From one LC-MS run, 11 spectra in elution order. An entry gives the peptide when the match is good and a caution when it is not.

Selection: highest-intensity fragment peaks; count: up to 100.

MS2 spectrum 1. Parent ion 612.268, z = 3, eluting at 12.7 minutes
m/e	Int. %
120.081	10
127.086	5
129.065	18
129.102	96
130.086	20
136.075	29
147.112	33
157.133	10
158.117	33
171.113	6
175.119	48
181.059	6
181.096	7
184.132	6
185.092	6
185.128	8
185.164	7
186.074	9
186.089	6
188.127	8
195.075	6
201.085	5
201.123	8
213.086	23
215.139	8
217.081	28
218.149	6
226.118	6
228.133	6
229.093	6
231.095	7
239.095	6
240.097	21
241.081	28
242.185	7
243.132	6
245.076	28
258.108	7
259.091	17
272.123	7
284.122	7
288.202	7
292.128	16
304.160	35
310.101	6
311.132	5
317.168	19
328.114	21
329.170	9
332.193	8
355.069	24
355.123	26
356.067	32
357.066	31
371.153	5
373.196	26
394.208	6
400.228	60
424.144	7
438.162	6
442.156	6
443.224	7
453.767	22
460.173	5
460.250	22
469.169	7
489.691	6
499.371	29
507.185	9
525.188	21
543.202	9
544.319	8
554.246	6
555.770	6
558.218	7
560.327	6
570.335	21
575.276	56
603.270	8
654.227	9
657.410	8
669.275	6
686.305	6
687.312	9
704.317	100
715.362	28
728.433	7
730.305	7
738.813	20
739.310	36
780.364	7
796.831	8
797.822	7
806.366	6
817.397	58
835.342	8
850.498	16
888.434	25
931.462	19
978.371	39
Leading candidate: EENSTEEQALEDQNAK
ID confidence: 0.99
Annotation: 129.10 -> y(1)-H2O; 130.09 -> y(1)-NH3; 147.11 -> y(1); 201.12 -> y(2)-NH3; 218.15 -> y(2); 231.10 -> a(2); 241.08 -> b(2)-H2O; 259.09 -> b(2); 332.19 -> y(3); 355.12 -> b(3)-H2O; 442.16 -> b(4)-H2O; 443.22 -> y(4)-NH3; 460.17 -> b(4); 460.25 -> y(4); 543.20 -> b(5)-H2O; 575.28 -> y(5); 686.31 -> y(6)-H2O; 704.32 -> y(6); 817.40 -> y(7); 888.43 -> y(8)

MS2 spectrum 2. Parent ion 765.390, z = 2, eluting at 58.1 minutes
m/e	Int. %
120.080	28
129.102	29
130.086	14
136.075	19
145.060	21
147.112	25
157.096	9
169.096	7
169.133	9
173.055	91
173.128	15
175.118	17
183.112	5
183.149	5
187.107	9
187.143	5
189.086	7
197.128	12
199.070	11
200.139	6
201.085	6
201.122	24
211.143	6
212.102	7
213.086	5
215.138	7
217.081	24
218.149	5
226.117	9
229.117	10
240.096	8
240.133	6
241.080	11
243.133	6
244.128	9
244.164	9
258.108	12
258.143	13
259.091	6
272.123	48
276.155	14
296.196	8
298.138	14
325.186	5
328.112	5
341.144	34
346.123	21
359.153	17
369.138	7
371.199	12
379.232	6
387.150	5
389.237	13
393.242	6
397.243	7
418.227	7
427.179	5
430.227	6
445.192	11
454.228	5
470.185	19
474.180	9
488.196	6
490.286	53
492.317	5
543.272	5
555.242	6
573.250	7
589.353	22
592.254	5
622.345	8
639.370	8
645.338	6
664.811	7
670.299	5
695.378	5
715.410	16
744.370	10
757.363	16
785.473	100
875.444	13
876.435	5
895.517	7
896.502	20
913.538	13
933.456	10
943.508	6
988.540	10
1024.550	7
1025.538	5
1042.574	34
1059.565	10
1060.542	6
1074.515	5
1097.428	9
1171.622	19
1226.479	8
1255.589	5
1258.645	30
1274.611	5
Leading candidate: (carb)-EVSEEQPVVTLEK
ID confidence: 0.90
Annotation: 129.10 -> y(1)-H2O; 130.09 -> y(1)-NH3; 145.06 -> a(1); 147.11 -> y(1); 169.10 -> VS-H2O internal; 169.13 -> PV-CO internal; 173.06 -> b(1); 173.13 -> VT-CO internal; 183.11 -> VT-H2O internal; 187.11 -> VS internal; 187.14 -> TL-CO internal; 189.09 -> SE-CO internal; 197.13 -> PV internal; 199.07 -> SE-H2O internal; 201.12 -> VT internal; 215.14 -> TL internal; 217.08 -> SE internal; 226.12 -> QP internal; 240.10 -> EQ-H2O internal; 241.08 -> EE-H2O internal; 243.13 -> LE internal; 244.13 -> a(2); 258.11 -> EQ internal; 258.14 -> y(2)-H2O; 259.09 -> EE internal; 272.12 -> b(2); 276.16 -> y(2); 296.20 -> PVV internal; 325.19 -> QPV internal; 328.11 -> SEE-H2O internal; 341.14 -> b(3)-H2O; 346.12 -> SEE internal; 359.15 -> b(3); 369.14 -> EEQ-H2O internal; 387.15 -> EEQ internal; 389.24 -> y(3); 393.24 -> y(7)++; 397.24 -> PVVT internal; 445.19 -> VSEE internal; 454.23 -> EQPV internal; 470.19 -> b(4)-H2O; 474.18 -> SEEQ internal; 488.20 -> b(4); 490.29 -> y(4); 589.35 -> y(5); 639.37 -> PVVTLE internal; 785.47 -> y(7); 895.52 -> y(8)-H2O; 896.50 -> y(8)-NH3; 913.54 -> y(8); 1025.54 -> y(9)-NH3; 1042.57 -> y(9); 1171.62 -> y(10); 1258.65 -> y(11)

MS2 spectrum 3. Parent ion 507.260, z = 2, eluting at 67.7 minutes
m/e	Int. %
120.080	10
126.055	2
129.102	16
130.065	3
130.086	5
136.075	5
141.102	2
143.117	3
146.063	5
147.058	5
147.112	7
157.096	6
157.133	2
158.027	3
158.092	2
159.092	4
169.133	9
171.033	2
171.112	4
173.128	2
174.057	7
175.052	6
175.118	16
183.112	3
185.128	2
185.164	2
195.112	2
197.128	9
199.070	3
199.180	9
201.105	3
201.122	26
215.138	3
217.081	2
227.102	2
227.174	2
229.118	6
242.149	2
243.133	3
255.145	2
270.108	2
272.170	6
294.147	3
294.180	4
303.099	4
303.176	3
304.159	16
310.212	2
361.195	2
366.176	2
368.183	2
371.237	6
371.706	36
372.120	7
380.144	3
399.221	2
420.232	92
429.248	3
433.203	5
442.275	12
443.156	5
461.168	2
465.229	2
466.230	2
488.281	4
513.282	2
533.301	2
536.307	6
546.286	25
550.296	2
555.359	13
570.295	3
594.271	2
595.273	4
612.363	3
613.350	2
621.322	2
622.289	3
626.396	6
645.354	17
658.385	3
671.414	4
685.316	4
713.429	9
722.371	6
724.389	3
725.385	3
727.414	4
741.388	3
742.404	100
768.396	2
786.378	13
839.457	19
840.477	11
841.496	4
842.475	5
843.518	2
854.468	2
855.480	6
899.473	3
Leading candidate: (carb)-MPPVLEER
ID confidence: 0.90
Annotation: 147.06 -> a(1); 158.09 -> y(1)-NH3; 169.13 -> PV-CO internal; 175.05 -> b(1); 175.12 -> y(1); 195.11 -> PP internal; 197.13 -> PV internal; 215.14 -> LE-CO internal; 243.13 -> LE internal; 294.18 -> PPV internal; 304.16 -> y(2); 310.21 -> PVL internal; 371.71 -> y(6)++; 420.23 -> y(7)++; 433.20 -> y(3); 536.31 -> PPVLE internal; 546.29 -> y(4); 645.35 -> y(5); 724.39 -> y(6)-H2O; 725.39 -> y(6)-NH3; 742.40 -> y(6); 839.46 -> y(7)

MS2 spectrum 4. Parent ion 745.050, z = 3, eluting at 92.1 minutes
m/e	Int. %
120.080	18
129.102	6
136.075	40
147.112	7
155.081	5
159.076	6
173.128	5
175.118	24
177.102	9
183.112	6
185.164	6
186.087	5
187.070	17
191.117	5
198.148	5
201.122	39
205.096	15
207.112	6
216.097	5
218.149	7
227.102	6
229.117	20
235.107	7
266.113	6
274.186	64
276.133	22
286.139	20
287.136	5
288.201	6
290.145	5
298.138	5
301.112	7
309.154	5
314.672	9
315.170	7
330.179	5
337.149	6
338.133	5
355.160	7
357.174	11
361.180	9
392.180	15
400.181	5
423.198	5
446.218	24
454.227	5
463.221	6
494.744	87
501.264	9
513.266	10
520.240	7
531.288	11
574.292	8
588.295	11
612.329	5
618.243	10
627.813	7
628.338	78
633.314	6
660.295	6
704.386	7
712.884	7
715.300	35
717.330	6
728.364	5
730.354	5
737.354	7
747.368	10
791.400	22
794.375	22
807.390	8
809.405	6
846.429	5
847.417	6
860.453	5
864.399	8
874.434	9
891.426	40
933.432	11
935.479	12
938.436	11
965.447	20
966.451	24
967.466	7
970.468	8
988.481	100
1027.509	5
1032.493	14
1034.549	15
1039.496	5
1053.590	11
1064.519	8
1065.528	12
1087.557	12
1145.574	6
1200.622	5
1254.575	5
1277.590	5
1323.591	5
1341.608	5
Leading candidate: GEVAYIDGQVLVPPGYGQDVR as its M+1 isotope
ID confidence: 0.90
Annotation: 136.08 -> Y immonium; 155.08 -> PG internal; 159.08 -> a(2); 175.12 -> y(1); 186.09 -> GQ internal; 187.07 -> b(2); 201.12 -> EV-CO internal; 207.11 -> AY-CO internal; 229.12 -> EV internal; 235.11 -> AY internal; 274.19 -> y(2); 286.14 -> b(3); 301.11 -> DGQ internal; 357.17 -> b(4); 392.18 -> YID internal; 400.18 -> DGQV internal; 446.22 -> y(8)++; 494.74 -> y(9)++; 520.24 -> b(5); 574.29 -> y(5); 737.35 -> y(6); 791.40 -> y(15)-H2O++; 794.38 -> y(7); 891.43 -> y(8); 933.43 -> b(9); 970.47 -> y(9)-H2O; 988.48 -> y(9); 1032.49 -> b(10); 1087.56 -> y(10); 1145.57 -> b(11); 1200.62 -> y(11)

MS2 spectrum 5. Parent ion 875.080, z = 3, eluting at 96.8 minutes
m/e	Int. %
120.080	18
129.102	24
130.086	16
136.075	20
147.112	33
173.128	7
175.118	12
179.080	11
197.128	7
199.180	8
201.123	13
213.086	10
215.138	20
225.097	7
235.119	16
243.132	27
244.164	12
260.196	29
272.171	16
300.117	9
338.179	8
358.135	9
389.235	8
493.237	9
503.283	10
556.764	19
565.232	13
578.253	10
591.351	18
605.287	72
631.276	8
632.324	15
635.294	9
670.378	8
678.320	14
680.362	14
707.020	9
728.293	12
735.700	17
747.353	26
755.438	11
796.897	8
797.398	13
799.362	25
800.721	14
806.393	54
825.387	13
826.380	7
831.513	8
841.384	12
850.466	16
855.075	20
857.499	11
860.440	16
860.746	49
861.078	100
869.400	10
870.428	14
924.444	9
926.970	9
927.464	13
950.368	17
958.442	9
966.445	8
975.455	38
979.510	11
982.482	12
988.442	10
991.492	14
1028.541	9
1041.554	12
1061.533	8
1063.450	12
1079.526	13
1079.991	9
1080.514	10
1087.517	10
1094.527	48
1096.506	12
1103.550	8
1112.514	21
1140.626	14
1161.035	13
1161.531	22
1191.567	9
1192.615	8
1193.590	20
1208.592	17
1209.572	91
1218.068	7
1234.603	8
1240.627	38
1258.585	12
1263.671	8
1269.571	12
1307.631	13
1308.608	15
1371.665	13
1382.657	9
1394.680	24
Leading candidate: (carb)-YPDSHQLFVGNLPHDIDENELK
ID confidence: 0.99
Annotation: 120.08 -> F immonium; 129.10 -> y(1)-H2O; 130.09 -> y(1)-NH3; 136.08 -> Y immonium; 147.11 -> y(1); 179.08 -> a(1); 260.20 -> y(2); 300.12 -> PDS internal; 389.24 -> y(3); 503.28 -> y(4); 556.76 -> y(9)++; 565.23 -> PDSHQ internal; 578.25 -> PHDID internal; 605.29 -> y(10)++; 632.32 -> y(5); 678.32 -> PDSHQL internal; 735.70 -> y(19)+++; 747.35 -> y(6); 796.90 -> y(14)++; 797.40 -> y(14)++ isotope; 806.39 -> y(21)+++; 860.44 -> y(7); 869.40 -> p-NH3+++; 870.43 -> y(15)++; 926.97 -> y(16)++; 927.46 -> y(16)++ isotope; 958.44 -> y(8)-NH3; 975.46 -> y(8); 982.48 -> y(17)-NH3++; 1112.51 -> y(9); 1191.57 -> y(10)-H2O; 1209.57 -> y(10)

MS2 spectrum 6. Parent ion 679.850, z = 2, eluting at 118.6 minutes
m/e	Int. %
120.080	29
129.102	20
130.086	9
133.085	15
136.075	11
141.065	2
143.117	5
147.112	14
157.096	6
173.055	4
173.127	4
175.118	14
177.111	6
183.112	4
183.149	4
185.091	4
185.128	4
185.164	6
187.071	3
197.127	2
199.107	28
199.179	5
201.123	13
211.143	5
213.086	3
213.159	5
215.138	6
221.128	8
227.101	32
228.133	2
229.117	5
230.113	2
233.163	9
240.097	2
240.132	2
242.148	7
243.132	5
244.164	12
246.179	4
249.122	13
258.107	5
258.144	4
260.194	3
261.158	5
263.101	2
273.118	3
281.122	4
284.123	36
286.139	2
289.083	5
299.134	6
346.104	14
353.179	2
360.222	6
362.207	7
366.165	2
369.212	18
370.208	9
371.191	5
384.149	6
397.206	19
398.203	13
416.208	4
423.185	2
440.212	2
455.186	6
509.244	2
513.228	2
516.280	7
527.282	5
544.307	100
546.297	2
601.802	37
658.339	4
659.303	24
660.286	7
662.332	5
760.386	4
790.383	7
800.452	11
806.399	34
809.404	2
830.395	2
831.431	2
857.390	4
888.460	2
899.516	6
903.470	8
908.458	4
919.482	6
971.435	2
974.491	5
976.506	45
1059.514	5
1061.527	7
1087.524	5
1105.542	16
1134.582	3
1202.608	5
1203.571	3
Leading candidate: (carb)-IPEGLFDPSNVK
ID confidence: 0.99
Annotation: 120.08 -> F immonium; 129.10 -> a(1); 130.09 -> y(1)-NH3; 147.11 -> y(1); 157.10 -> b(1); 246.18 -> y(2); 281.12 -> PSN-H2O internal; 284.12 -> PEG internal; 299.13 -> PSN internal; 360.22 -> y(3); 397.21 -> PEGL internal; 398.20 -> PSNV internal; 440.21 -> b(4); 527.28 -> y(5)-NH3; 544.31 -> y(5); 601.80 -> y(11)++; 659.30 -> PEGLFD internal; 806.40 -> y(7); 919.48 -> y(8); 976.51 -> y(9); 1105.54 -> y(10); 1202.61 -> y(11)

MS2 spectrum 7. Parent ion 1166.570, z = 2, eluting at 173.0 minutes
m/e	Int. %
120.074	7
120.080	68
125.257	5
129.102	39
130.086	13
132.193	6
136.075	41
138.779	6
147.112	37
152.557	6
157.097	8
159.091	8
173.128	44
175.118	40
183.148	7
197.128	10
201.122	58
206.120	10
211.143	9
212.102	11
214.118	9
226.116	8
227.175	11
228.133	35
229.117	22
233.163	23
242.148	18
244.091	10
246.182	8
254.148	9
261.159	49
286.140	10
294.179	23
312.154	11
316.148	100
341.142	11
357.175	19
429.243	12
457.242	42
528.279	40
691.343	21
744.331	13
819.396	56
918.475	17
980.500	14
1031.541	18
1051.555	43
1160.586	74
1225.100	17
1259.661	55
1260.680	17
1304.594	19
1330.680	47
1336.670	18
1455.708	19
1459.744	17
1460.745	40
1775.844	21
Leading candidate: TVDLQDAEEAVELVQYAYFK as its M+1 isotope
ID confidence: 0.90
Annotation: 120.08 -> F immonium; 129.10 -> y(1)-H2O; 130.09 -> y(1)-NH3; 136.08 -> Y immonium; 147.11 -> y(1); 173.13 -> a(2); 201.12 -> b(2); 228.13 -> VQ internal; 229.12 -> DL internal; 242.15 -> LQ internal; 244.09 -> QD internal; 294.18 -> y(2); 316.15 -> b(3); 357.18 -> DLQ internal; 457.24 -> y(3); 528.28 -> y(4); 691.34 -> y(5); 819.40 -> y(6); 918.48 -> y(7); 1031.54 -> y(8); 1160.59 -> y(9); 1259.66 -> y(10); 1330.68 -> y(11); 1459.74 -> y(12); 1460.75 -> y(12) isotope

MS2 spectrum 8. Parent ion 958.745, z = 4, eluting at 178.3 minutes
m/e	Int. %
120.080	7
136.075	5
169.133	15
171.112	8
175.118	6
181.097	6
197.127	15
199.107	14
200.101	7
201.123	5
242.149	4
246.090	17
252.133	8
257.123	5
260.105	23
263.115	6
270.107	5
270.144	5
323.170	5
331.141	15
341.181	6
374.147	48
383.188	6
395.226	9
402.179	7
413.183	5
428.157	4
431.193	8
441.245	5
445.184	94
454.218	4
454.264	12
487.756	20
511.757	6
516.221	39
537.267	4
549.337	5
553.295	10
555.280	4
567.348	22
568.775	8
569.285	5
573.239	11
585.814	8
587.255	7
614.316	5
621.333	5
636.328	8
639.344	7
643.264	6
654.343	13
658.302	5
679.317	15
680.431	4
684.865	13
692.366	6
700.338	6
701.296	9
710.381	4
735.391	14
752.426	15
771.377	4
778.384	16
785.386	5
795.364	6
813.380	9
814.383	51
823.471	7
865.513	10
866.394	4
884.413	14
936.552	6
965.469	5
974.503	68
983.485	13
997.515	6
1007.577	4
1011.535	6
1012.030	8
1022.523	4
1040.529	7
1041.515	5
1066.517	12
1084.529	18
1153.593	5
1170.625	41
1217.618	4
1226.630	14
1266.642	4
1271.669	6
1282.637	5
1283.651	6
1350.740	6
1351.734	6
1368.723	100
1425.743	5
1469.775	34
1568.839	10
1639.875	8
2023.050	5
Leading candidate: (carb)-AMQAAGQIPATALLPTMTPDGLAVTPTPVPVVGSQMTR
ID confidence: 0.99
Annotation: 169.13 -> PV-CO internal; 171.11 -> GL internal; 175.12 -> y(1); 181.10 -> PT-H2O internal; 197.13 -> PV internal; 199.11 -> PT internal; 200.10 -> QA internal; 201.12 -> VT internal; 242.15 -> QI internal; 246.09 -> b(2); 252.13 -> PAT-H2O internal; 257.12 -> AGQ internal; 260.11 -> MQ internal; 270.11 -> PDG internal; 270.14 -> PAT internal; 331.14 -> MQA internal; 341.18 -> PATA internal; 374.15 -> b(3); 383.19 -> PDGL internal; 395.23 -> PTPV internal; 402.18 -> MQAA internal; 428.16 -> b(4)-NH3; 431.19 -> PTMT internal; 445.18 -> b(4); 454.26 -> PATAL internal; 487.76 -> y(9)++; 516.22 -> b(5); 549.34 -> PVPVVG internal; 553.30 -> PDGLAV internal; 567.35 -> PATALL internal; 573.24 -> b(6); 585.81 -> y(11)++; 679.32 -> y(6); 684.87 -> y(13)++; 701.30 -> b(7); 735.39 -> y(14)++; 778.38 -> y(7); 814.38 -> b(8); 974.50 -> y(9); 1011.54 -> y(20)++; 1012.03 -> y(20)++ isotope; 1153.59 -> y(11)-NH3; 1170.63 -> y(11); 1217.62 -> y(24)-H2O++; 1226.63 -> y(24)++; 1271.67 -> y(12); 1368.72 -> y(13); 1425.74 -> y(28)++; 1469.78 -> y(14); 1568.84 -> y(15); 1639.88 -> y(16)

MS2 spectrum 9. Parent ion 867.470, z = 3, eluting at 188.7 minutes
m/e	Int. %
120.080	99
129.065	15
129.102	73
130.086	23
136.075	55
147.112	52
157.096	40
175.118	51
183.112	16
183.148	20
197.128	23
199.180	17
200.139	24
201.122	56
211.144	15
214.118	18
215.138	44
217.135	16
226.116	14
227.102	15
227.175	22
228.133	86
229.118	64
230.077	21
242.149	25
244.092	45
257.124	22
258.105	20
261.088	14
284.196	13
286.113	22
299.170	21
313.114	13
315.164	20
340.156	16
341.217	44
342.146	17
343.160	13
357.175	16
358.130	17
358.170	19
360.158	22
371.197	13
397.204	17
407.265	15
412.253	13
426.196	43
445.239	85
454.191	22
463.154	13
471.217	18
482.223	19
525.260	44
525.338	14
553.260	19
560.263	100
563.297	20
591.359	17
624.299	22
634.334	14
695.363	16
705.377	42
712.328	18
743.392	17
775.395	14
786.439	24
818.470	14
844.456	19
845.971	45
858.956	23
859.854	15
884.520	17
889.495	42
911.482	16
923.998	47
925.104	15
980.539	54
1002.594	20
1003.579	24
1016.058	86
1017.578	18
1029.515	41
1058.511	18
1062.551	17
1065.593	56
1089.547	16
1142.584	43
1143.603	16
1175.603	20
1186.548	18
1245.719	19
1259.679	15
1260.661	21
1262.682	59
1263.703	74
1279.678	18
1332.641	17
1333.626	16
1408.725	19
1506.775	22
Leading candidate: GADNLVAINLIVQHIQDILN(deam)GGPSK
ID confidence: 0.99
Annotation: 129.07 -> b(2); 129.10 -> y(1)-H2O; 130.09 -> y(1)-NH3; 147.11 -> y(1); 157.10 -> y(3)-H2O++; 214.12 -> y(5)-H2O++; 230.08 -> N(deam)GG internal; 244.09 -> b(3); 284.20 -> LVA internal; 299.17 -> AIN internal; 341.22 -> INL internal; 343.16 -> DNL internal; 357.18 -> IQD internal; 358.13 -> b(4); 412.25 -> AINL internal; 445.24 -> y(5); 454.19 -> b(5)-NH3; 471.22 -> b(5); 553.26 -> b(6)-NH3; 560.26 -> y(6); 563.30 -> y(11)-NH3++; 624.30 -> b(7)-NH3; 695.36 -> y(13)-H2O++; 786.44 -> y(8); 924.00 -> y(17)++; 980.54 -> y(18)++; 1016.06 -> y(19)++; 1029.52 -> y(10); 1065.59 -> y(20)++; 1506.78 -> y(14)

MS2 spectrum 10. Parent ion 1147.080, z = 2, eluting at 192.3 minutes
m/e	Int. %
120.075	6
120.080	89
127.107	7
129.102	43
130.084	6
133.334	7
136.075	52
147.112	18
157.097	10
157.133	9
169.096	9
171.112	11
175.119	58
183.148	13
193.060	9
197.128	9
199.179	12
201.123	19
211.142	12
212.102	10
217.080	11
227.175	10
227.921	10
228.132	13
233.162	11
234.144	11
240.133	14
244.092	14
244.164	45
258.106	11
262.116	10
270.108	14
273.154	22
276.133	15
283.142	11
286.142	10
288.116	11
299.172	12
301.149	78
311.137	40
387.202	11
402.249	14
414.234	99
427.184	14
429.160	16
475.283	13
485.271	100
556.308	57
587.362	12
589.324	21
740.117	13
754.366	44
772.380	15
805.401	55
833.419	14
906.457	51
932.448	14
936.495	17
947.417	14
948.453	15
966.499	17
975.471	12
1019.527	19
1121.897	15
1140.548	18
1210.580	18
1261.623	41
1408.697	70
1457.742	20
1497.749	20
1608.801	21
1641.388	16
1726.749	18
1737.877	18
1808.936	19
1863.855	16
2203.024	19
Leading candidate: (carb)-SGILAAESIFNQLTSENLQSK
ID confidence: 0.99
Annotation: 120.08 -> F immonium; 129.10 -> y(1)-H2O; 130.08 -> y(1)-NH3; 147.11 -> y(1); 171.11 -> GI internal; 199.18 -> IL-CO internal; 201.12 -> SI internal; 217.08 -> ES internal; 227.18 -> IL internal; 228.13 -> NL internal; 234.14 -> y(2); 244.09 -> EN internal; 262.12 -> FN internal; 270.11 -> AES-H2O internal; 273.15 -> a(3); 283.14 -> b(3)-H2O; 288.12 -> AES internal; 301.15 -> b(3); 414.23 -> b(4); 475.28 -> y(4); 485.27 -> b(5); 556.31 -> b(6); 589.32 -> y(5); 754.37 -> b(8)-H2O; 772.38 -> b(8); 805.40 -> y(7); 906.46 -> y(8); 1019.53 -> y(9); 1261.62 -> y(11); 1408.70 -> y(12); 1608.80 -> y(14); 1737.88 -> y(15)

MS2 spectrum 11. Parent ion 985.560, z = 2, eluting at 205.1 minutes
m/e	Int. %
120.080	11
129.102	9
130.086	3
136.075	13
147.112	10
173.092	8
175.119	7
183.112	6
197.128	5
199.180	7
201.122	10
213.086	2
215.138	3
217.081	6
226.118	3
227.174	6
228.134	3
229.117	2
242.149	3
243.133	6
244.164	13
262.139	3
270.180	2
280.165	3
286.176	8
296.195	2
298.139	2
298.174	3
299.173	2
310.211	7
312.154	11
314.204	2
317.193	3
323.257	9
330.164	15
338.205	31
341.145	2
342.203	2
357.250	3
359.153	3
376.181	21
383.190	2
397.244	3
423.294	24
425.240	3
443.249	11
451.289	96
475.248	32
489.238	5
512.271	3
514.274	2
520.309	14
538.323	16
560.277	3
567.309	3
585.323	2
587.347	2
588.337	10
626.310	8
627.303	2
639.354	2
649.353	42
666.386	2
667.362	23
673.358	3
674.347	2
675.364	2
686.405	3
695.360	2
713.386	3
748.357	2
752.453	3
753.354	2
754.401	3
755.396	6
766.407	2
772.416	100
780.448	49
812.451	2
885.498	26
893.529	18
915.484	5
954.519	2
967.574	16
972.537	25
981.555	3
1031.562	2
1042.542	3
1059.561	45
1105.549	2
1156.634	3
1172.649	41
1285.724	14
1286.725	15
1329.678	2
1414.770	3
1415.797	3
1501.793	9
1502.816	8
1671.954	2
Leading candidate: Q(deam)IIISEIISSLPSIVNDK
ID confidence: 0.50
Other candidates: QIIISEIISSLPSIVNDK as its M+1 isotope (prob. 0.40)
Annotation under the best match: 129.10 -> y(1)-H2O; 130.09 -> y(1)-NH3; 147.11 -> y(1); 183.11 -> IS-H2O internal; 199.18 -> II-CO internal; 201.12 -> IS internal; 215.14 -> a(2); 217.08 -> SE internal; 227.17 -> II internal; 243.13 -> b(2); 262.14 -> y(2); 280.17 -> SLP-H2O internal; 296.20 -> IIS-H2O internal; 298.17 -> SLP internal; 312.15 -> ISE-H2O internal; 314.20 -> IIS internal; 330.16 -> ISE internal; 338.21 -> b(3)-H2O; 359.15 -> y(3)-NH3; 376.18 -> y(3); 397.24 -> PSIV internal; 443.25 -> IISE internal; 451.29 -> b(4)-H2O; 475.25 -> y(4); 538.32 -> b(5)-H2O; 588.34 -> y(5); 626.31 -> PSIVND internal; 667.36 -> b(6)-H2O; 675.36 -> y(6); 754.40 -> y(7)-H2O; 755.40 -> y(7)-NH3; 772.42 -> y(7); 780.45 -> b(7)-H2O; 885.50 -> y(8); 893.53 -> b(8)-H2O; 954.52 -> y(9)-H2O; 972.54 -> y(9); 1042.54 -> y(10)-NH3; 1059.56 -> y(10); 1172.65 -> y(11); 1285.72 -> y(12); 1286.73 -> y(12) isotope; 1414.77 -> y(13); 1501.79 -> y(14)

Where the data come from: Species: Homo sapiens. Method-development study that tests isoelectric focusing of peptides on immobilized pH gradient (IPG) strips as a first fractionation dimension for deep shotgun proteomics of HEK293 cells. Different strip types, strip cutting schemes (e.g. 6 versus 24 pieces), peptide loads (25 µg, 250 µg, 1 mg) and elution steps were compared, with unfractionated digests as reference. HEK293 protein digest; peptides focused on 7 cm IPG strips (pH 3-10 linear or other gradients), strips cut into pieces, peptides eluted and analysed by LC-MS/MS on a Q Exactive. Experimental condition: run type: fraction series; strain: HEK293; material: cells; dose: 1 mg peptide; fraction: 01. Peptides were produced with trypsin as the protease. Fragmentation mode: HCD.